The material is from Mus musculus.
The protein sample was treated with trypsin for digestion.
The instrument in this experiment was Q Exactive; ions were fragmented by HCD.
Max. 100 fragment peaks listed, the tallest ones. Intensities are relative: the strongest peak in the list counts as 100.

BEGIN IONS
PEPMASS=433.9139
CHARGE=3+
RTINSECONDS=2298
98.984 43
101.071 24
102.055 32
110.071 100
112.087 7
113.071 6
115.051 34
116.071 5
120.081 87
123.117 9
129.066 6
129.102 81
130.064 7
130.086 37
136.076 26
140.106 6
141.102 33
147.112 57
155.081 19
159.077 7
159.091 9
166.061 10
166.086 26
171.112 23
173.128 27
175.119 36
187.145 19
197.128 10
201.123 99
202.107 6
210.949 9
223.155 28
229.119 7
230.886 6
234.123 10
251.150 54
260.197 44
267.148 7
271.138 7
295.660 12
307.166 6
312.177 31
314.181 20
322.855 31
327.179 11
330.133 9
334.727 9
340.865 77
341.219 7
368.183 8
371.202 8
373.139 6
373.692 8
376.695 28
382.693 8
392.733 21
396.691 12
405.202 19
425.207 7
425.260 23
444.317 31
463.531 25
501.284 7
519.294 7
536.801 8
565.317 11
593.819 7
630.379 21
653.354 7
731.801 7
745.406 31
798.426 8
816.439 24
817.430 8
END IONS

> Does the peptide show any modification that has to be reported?
Yes, modified as follows: a diglycine remnant of ubiquitin on K4.

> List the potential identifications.
LGAK[GG]ADGEAILK (confidence 0.99)

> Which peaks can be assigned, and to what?
102.055: imm E | 129.102: y1-H2O | 130.086: y1-NH3 | 147.112: y1 | 171.112: b2 | 187.145: y3++ | 260.197: y2 | 444.317: y4 | 565.317: y10++ | 593.819: y11++ | 630.379: y6 | 745.406: y7 | 798.426: y8-H2O | 816.439: y8

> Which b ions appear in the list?
b2.